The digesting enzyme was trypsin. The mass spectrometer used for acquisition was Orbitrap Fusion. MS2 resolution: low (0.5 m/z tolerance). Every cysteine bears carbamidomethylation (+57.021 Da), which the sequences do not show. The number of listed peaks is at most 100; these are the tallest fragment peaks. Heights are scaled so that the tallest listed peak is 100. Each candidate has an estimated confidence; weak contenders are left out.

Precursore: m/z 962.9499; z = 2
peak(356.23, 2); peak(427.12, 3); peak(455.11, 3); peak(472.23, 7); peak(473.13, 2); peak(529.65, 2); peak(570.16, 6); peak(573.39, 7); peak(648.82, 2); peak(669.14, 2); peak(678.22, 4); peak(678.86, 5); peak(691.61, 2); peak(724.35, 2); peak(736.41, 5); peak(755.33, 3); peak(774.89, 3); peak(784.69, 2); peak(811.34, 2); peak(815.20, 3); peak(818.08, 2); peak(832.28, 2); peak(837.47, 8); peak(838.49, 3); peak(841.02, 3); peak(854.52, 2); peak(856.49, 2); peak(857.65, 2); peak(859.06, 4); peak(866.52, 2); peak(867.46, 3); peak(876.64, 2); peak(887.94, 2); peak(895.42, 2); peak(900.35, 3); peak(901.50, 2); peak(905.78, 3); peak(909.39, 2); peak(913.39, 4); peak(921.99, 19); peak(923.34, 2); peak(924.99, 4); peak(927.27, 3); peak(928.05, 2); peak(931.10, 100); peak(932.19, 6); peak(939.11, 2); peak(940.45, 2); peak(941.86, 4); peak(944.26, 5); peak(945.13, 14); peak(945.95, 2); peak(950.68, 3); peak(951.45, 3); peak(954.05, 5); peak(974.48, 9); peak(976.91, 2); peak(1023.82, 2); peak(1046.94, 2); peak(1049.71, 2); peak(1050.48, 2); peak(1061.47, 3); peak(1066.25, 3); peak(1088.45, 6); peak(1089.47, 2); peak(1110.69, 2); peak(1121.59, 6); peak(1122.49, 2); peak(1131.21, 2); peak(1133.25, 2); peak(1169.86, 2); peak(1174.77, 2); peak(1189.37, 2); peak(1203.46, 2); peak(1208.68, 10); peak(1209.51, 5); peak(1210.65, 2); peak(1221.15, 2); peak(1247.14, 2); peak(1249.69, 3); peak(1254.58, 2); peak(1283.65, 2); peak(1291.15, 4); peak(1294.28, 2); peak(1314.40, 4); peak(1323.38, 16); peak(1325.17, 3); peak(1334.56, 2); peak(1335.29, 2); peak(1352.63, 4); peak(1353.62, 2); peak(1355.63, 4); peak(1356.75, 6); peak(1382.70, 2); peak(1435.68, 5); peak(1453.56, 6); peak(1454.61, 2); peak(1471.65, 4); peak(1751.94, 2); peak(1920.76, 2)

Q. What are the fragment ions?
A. 472.23 [y4], 573.39 [y5], 736.41 [y6], 837.47 [y7], 974.48 [y8], 1121.59 [y9], 1208.68 [y10], 1355.63 [y11], 859.06 [y14 2+], 356.23 [b3], 455.11 [b4], 570.16 [b5], 1088.45 [b9], 1189.37 [b10], 1352.63 [b11], 1453.56 [b12], 1334.56 [b11-H2O], 1435.68 [b12-H2O], 427.12 [a4], 954.05 [precursor-H2O 2+], 473.13 [y4 13C], 838.49 [y7 13C], 1089.47 [b9 13C], 1122.49 [y9 13C], 1209.51 [y10 13C], 1353.62 [b11 13C], 1454.61 [b12 13C]

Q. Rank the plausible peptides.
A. (pyro)-QPM(ox)VDFSFHTYTPTVR
ID confidence: 0.99